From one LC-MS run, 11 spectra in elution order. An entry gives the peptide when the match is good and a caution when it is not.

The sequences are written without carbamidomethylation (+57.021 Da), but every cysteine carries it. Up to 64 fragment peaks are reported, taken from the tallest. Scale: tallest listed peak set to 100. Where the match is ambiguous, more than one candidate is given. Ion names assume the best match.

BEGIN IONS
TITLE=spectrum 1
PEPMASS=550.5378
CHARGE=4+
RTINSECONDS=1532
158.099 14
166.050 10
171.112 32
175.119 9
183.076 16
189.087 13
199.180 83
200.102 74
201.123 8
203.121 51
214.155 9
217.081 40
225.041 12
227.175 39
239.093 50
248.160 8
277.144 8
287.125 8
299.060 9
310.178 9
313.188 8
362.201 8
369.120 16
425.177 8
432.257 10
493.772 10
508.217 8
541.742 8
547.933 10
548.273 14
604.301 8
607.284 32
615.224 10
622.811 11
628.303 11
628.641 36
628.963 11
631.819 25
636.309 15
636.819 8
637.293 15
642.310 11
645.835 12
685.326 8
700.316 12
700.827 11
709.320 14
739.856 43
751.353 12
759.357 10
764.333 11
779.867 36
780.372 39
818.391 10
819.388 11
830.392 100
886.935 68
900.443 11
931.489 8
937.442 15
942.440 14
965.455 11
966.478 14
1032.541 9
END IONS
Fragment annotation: 248.16 [y2 +TK], 362.20 [y3 +N], 548.27 [y5 +AD], 764.33 [y7 +SE], 636.31 [y11^2+], 700.83 [y12^2+ +E], 751.35 [y13^2+ +T], 779.87 [y14^2+ +G], 830.39 [y15^2+ +T], 886.94 [y16^2+ +I], 227.18 [b2 +IL], 942.44 [y17-NH3^2+], 199.18 [a2], 313.19 [int LAQ], 425.18 [int GTEH], 780.37 [y14^2+ 13C]
Suggested sequence: ILAQITGTEHLKESEADNTK isolated at M+1 [90%]
Monoisotopic mass: 2197.1226 Da; Share of listed intensity explained: 37%; Organism: Homo sapiens; Neutral mass: 2198.122 Da (M+1 peak); Order not shown by the fragments: A3-Q4, H10-E13, S14-E15, A16-D17, T19-K20

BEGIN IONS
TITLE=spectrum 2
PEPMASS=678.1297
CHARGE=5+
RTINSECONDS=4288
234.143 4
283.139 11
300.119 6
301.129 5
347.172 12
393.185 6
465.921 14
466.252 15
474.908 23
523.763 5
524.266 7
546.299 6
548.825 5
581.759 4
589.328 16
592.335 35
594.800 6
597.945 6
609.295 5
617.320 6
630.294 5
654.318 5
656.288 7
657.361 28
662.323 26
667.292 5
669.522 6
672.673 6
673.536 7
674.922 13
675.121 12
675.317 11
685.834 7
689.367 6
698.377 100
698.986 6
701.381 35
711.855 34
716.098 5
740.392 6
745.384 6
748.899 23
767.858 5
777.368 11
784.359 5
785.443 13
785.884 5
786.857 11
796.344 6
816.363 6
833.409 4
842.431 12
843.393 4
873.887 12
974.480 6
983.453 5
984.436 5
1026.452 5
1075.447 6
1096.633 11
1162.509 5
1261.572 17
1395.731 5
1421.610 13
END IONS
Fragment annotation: 234.14 [y2 +SK], 657.36 [y7], 785.44 [y8 +K], 1096.63 [y11 +PTI], 548.83 [y11^2+], 592.34 [y12^2+ +S], 1395.73 [y14 +PD], 698.38 [y14^2+], 465.92 [y14^3+], 748.90 [y15^2+ +T], 347.17 [b3 +AFQ], 609.30 [b5 +YV], 1162.51 [b10], 581.76 [b10^2+], 1261.57 [b11 +V], 1421.61 [b12 +C], 689.37 [y14-H2O^2+], 740.39 [y15-NH3^2+], 974.48 [y19-NH3^2+], 786.86 [b14-NH3^2+], 283.14 [int PAN], 300.12 [int PDS], 301.13 [int NW], 466.25 [y14^3+ 13C]
Suggested sequence: AFQYVETHGEVCPANWTPDSPTIKPSPAASK isolated at M+1 [90%]
Monoisotopic mass: 3384.6085 Da; Share of listed intensity explained: 50%; Organism: Homo sapiens; Neutral mass: 3385.612 Da (M+1 peak); Order not shown by the fragments: A1-Q3, Y4-V5, E6-E10, P13-W16, P18-D19, P21-I23, P25-A29, S30-K31

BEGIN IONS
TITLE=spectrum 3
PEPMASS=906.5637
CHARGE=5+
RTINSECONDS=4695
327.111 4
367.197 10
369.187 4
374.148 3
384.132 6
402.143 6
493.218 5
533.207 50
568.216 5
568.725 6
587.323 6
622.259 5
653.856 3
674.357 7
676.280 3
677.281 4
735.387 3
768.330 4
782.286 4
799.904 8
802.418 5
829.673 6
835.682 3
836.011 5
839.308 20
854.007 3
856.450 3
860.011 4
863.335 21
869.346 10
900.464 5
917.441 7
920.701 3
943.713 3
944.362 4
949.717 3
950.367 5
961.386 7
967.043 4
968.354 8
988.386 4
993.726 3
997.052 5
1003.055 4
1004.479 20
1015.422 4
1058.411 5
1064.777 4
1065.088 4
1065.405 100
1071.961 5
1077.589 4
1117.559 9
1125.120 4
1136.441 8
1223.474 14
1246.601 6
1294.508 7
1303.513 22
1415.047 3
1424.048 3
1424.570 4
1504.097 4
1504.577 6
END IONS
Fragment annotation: 493.22 [y4], 622.26 [y5 +E], 782.29 [y6 +C], 839.31 [y7 +G], 968.35 [y8 +E], 1065.41 [y9 +P], 533.21 [y9^2+], 1136.44 [y10 +A], 568.73 [y10^2+], 1223.47 [y11 +S], 961.39 [y18^2+], 950.37 [b24^3+], 402.14 [int SCPG]
Suggested sequence: [+42.0106]-PDFCPFQCPAHSHYELCGDSCPGSCPSLSAPEGCESACR [90%]
Monoisotopic mass: 4527.7476 Da; Share of listed intensity explained: 45%; Organism: Homo sapiens; Neutral mass: 4527.782 Da; Order not shown by the fragments: P1-C21, P22-S24, C25-L28, S36-R39

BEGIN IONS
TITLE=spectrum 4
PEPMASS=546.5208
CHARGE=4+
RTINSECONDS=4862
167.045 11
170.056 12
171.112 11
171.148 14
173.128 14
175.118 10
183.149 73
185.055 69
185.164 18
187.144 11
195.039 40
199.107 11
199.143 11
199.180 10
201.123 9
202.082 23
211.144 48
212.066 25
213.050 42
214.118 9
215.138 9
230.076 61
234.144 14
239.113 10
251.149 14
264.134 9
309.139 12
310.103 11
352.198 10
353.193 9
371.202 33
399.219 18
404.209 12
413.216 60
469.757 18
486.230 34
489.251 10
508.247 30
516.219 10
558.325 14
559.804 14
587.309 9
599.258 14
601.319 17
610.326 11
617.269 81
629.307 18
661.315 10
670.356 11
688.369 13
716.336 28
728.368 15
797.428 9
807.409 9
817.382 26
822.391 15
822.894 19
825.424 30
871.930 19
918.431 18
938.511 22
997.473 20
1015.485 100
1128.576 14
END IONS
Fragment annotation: 234.14 [y2 +SK], 371.20 [y3 +H], 486.23 [y4 +D], 617.27 [y5 +M], 309.14 [y5^2+], 716.34 [y6 +V], 817.38 [y7 +T], 918.43 [y8 +T], 1015.49 [y9 +P], 508.25 [y9^2+], 1128.58 [y10 +L], 822.39 [y14^2+], 871.93 [y15^2+ +V], 230.08 [b2 +DN], 353.19 [y3-H2O], 599.26 [y5-H2O], 997.47 [y9-H2O], 212.07 [b2-H2O], 213.05 [b2-NH3], 310.10 [b3-NH3], 202.08 [a2], 171.11 [int PT-CO], 173.13 [int TV-CO], 183.15 [int PL-CO], 199.11 [int PT], 201.12 [int TV], 211.14 [int PL], 214.12 [int VN], 239.11 [int TH], 251.15 [int HL], 352.20 [int THL], 516.22 [int NYTH], 688.37 [int PLVNYT], 822.89 [y14^2+ 13C]
Suggested sequence: DNPLVNYTHLPTTVMDHSK isolated at M+1 [90%]
Monoisotopic mass: 2181.0525 Da; Share of listed intensity explained: 62%; Organism: Homo sapiens; Neutral mass: 2182.054 Da (M+1 peak); Order not shown by the fragments: D1-N2, P3-L4, N6-H9, S18-K19

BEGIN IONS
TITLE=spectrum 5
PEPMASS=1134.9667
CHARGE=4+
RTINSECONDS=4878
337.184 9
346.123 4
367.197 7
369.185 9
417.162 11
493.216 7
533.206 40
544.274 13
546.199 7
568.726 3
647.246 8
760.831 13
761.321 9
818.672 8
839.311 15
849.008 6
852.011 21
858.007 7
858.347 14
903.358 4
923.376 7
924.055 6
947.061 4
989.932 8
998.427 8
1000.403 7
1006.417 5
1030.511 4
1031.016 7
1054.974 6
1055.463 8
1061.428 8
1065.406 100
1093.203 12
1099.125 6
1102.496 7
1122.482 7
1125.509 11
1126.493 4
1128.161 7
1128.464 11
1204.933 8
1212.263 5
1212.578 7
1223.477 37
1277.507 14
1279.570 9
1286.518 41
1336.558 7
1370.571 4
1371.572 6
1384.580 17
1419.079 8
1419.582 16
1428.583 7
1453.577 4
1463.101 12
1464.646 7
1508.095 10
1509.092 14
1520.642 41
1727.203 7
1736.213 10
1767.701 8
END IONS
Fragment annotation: 493.22 [y4], 839.31 [y7 +GCE], 1065.41 [y9 +PE], 533.21 [y9^2+], 568.73 [y10^2+ +A], 1223.48 [y11 +S], 1336.56 [y12 +L], 1520.64 [y14 +PS], 760.83 [y14^2+], 1767.70 [y16 +SC], 1509.09 [b25^2+]
Suggested sequence: [+42.0106]-PDFCPLQCPAHSHYELCGDSCPVSCPSLSAPEGCESACR [60%]
Neutral mass: 4535.838 Da

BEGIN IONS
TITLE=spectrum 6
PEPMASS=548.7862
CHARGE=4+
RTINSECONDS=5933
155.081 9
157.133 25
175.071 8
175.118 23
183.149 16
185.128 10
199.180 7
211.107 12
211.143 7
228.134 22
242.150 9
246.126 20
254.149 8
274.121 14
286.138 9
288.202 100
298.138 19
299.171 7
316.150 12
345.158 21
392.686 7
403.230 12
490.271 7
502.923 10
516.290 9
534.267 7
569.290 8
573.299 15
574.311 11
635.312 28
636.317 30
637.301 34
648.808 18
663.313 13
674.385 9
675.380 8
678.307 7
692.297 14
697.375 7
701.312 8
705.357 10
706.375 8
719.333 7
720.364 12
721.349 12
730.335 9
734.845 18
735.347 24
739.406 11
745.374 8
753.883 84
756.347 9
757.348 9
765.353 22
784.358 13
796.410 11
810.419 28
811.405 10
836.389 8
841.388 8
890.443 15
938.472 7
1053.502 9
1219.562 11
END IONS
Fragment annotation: 175.12 [y1 +R], 288.20 [y2 +L], 403.23 [y3 +D], 534.27 [y4 +M], 663.31 [y5 +E], 938.47 [y7 +KF], 1053.50 [y8 +D], 648.81 [y10^2+ +DK], 705.36 [y11^2+ +L], 753.88 [y12^2+ +P], 502.92 [y12^3+], 810.42 [y13^2+ +L], 890.44 [y14^2+ +C], 228.13 [b2 +VQ], 299.17 [b3 +A], 635.31 [b16^3+], 745.37 [y12-NH3^2+], 211.11 [b2-NH3], 157.13 [int AL-CO], 183.15 [int LP-CO], 185.13 [int AL], 211.14 [int LP], 246.13 [int LC-CO], 274.12 [int LC], 345.16 [int ALC], 569.29 [int PLDKD]
Suggested sequence: VQALCLPLDKDKFEMDLR isolated at M+1 [90%]
Monoisotopic mass: 2190.1177 Da; Share of listed intensity explained: 54%; Organism: Homo sapiens; Neutral mass: 2191.116 Da (M+1 peak); Order not shown by the fragments: V1-Q2, D9-K10, K12-F13

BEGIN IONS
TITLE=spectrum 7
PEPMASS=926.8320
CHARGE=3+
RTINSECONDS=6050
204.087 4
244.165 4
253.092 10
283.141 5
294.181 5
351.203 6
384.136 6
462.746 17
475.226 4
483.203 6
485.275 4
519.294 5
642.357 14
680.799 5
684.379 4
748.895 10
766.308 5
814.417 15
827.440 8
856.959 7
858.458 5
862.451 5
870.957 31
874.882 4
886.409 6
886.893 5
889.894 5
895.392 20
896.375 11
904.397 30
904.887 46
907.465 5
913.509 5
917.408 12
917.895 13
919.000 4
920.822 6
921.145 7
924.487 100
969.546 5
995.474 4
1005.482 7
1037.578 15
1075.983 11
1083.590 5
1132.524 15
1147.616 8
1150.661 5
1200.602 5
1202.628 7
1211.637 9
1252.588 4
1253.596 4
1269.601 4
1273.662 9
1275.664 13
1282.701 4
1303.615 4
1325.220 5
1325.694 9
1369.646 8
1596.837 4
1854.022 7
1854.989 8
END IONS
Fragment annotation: 642.36 [y6], 827.44 [y8 +GQ], 924.49 [y9 +P], 462.75 [y9^2+], 1037.58 [y10 +L], 519.29 [y10^2+], 1150.66 [y11 +L], 1147.62 [y21^2+], 1211.64 [y22^2+ +Q], 1275.66 [y23^2+ +Q], 1325.22 [y24^2+ +V], 969.55 [b8], 485.28 [b8^2+], 684.38 [b12^2+], 748.90 [b13^2+ +E], 814.42 [b14^2+ +M], 870.96 [b15^2+ +L], 1854.02 [b16 +L], 907.47 [y9-NH3], 1202.63 [y22-H2O^2+], 862.45 [b15-NH3^2+], 919.00 [b16-NH3^2+], 920.82 [p-NH3^3+], 283.14 [int PGQ]
Suggested sequence: KVQQELSRPGMLEMLLPGQPEAVAR isolated at M+1 [90%]
Monoisotopic mass: 2776.4728 Da; Share of listed intensity explained: 48%; Organism: Homo sapiens; Neutral mass: 2777.474 Da (M+1 peak); Order not shown by the fragments: E5-R8, P9-L12, G18-Q19, P20-R25

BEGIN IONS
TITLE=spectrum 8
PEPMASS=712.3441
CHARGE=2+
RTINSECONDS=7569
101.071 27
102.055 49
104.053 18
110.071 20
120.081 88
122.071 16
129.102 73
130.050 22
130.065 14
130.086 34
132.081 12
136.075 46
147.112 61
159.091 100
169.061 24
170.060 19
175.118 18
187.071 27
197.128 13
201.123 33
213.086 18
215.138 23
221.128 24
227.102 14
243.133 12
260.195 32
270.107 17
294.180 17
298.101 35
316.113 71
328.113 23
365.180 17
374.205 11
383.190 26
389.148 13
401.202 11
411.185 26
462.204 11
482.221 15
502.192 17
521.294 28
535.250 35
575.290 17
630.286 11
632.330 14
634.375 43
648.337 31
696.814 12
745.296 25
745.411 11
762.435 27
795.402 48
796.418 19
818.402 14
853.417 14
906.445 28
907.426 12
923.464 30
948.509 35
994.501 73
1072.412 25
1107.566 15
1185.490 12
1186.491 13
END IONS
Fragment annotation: 147.11 [y1 +K], 260.20 [y2 +I], 535.25 [y4 +CD], 648.34 [y5 +L], 795.40 [y6 +F], 923.46 [y7 +Q], 994.50 [y8 +A], 187.07 [b2 +EG], 316.11 [b3 +E], 129.10 [y1-H2O], 130.09 [y1-NH3], 906.45 [y7-NH3], 169.06 [b2-H2O], 298.10 [b3-H2O], 411.19 [b4-H2O], 482.22 [b5-H2O], 102.06 [a1], 215.14 [int EI-CO], 243.13 [int EI], 389.15 [int LCD], 101.07 [immonium Q], 120.08 [immonium F]
Suggested sequence: EGEIAQFLCDIK isolated at M+1 [90%]
Monoisotopic mass: 1421.6861 Da; Share of listed intensity explained: 49%; Organism: Homo sapiens; Neutral mass: 1422.674 Da (M+1 peak); Order not shown by the fragments: E1-G2, C9-D10

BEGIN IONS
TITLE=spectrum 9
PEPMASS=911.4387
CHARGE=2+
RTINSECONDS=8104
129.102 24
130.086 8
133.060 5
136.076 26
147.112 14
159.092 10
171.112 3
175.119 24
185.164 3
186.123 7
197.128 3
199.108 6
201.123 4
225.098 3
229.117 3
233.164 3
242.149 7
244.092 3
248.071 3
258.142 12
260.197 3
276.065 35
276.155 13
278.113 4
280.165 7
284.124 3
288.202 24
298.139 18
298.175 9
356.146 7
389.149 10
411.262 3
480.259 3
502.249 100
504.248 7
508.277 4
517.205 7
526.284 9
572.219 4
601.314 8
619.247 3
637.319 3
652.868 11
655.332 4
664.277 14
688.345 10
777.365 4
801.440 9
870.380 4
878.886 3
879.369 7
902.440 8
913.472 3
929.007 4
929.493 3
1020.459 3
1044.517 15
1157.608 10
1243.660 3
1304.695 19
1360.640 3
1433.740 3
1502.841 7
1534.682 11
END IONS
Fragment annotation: 147.11 [y1 +K], 276.16 [y2 +E], 502.25 [y4 +PE], 601.31 [y5 +V], 688.35 [y6 +S], 801.44 [y7 +L], 929.49 [y8 +Q], 1044.52 [y9 +D], 1157.61 [y10 +I], 1304.70 [y11 +F], 276.07 [b2 +DC], 389.15 [b3 +L], 517.21 [b4 +Q], 664.28 [b5 +F], 777.37 [b6 +I], 1020.46 [b8 +DQ], 129.10 [y1-H2O], 130.09 [y1-NH3], 258.14 [y2-H2O], 248.07 [a2], 902.44 [p-NH3^2+], 197.13 [int VP], 201.12 [int LS], 229.12 [int ID], 242.15 [int LQ], 244.09 [int DQ], 356.15 [int PEE], 504.25 [int QFID]
Suggested sequence: DCLQFIDQLSVPEEK isolated at M+1 [90%]
Monoisotopic mass: 1819.8662 Da; Share of listed intensity explained: 59%; Organism: Homo sapiens; Neutral mass: 1820.863 Da (M+1 peak); Order not shown by the fragments: D1-C2, P12-E13

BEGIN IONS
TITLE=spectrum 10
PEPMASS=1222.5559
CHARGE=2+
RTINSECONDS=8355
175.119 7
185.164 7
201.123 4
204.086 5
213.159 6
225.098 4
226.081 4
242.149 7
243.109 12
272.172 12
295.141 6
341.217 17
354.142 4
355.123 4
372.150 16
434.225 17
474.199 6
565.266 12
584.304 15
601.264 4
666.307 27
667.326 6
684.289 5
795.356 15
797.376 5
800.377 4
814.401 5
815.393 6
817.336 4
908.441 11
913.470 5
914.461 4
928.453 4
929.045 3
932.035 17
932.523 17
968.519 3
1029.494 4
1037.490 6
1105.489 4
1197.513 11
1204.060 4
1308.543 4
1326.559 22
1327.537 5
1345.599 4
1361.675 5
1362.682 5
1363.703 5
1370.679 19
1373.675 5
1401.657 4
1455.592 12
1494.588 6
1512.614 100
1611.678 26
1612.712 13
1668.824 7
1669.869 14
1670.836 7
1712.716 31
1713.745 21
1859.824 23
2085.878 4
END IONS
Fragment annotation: 434.23 [y4], 565.27 [y5 +M], 666.31 [y6 +T], 795.36 [y7 +E], 908.44 [y8 +L], 1037.49 [y9 +E], 1197.51 [y10 +C], 1326.56 [y11 +E], 1455.59 [y12 +E], 1512.61 [y13 +G], 1611.68 [y14 +V], 1712.72 [y15 +T], 1859.82 [y16 +F], 213.16 [b2 +VI], 341.22 [b3 +Q], 584.30 [b5 +NE], 1308.54 [y11-H2O], 1494.59 [y13-H2O], 2085.88 [y18-NH3], 814.40 [b7-H2O], 815.39 [b7-NH3], 913.47 [b8-H2O], 914.46 [b8-NH3], 185.16 [a2], 201.12 [int TV], 242.15 [int IQ], 243.11 [int QN], 354.14 [int QNE-H2O], 372.15 [int QNE]
Suggested sequence: VIQNEFTVGEECELETMTGEK isolated at M+1 [90%]
Monoisotopic mass: 2442.0931 Da; Share of listed intensity explained: 64%; Organism: Homo sapiens; Neutral mass: 2443.097 Da (M+1 peak); Order not shown by the fragments: V1-I2, N4-E5, T18-K21

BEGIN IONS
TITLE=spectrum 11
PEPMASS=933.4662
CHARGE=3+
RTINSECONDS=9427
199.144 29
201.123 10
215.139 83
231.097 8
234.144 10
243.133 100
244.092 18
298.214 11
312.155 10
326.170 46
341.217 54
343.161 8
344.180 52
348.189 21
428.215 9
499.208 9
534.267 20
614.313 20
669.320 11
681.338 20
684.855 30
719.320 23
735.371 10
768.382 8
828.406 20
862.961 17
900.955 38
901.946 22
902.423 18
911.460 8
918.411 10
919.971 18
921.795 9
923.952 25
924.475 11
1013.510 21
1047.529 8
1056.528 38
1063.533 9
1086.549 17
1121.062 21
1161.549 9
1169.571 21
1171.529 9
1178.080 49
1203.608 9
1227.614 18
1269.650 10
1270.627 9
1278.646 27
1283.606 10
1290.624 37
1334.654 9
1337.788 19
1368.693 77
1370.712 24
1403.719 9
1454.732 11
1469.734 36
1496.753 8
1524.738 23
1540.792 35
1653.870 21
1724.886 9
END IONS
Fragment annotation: 234.14 [y2 +SK], 348.19 [y3 +N], 534.27 [y4 +W], 681.34 [y5 +F], 828.41 [y6 +F], 1368.69 [y11], 684.86 [y11^2+], 1469.73 [y12 +T], 735.37 [y12^2+], 1540.79 [y13 +A], 1653.87 [y14 +L], 1724.89 [y15 +A], 862.96 [y15^2+], 919.97 [y16^2+ +N], 1056.53 [y18^2+ +SW], 1121.06 [y19^2+ +E], 1178.08 [y20^2+ +N], 1227.61 [y21^2+ +V], 243.13 [b2 +IE], 344.18 [b3 +T], 924.48 [y7-NH3], 911.46 [y16-NH3^2+], 1047.53 [y18-H2O^2+], 1169.57 [y20-NH3^2+], 326.17 [b3-H2O], 669.32 [b6-NH3], 215.14 [a2], 201.12 [int TV], 231.10 [int ET], 244.09 [int NE], 343.16 [int VNE], 428.22 [int PSDK]
Suggested sequence: IETVNESWNALATPSDKLFFWNSK isolated at M+1 [90%]
Monoisotopic mass: 2796.3759 Da; Share of listed intensity explained: 61%; Organism: Homo sapiens; Neutral mass: 2797.377 Da (M+1 peak); Order not shown by the fragments: I1-E2, S7-W8, P14-L18, S23-K24

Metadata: Sample origin: Homo sapiens. enzyme=trypsin. Precursors were fragmented using HCD.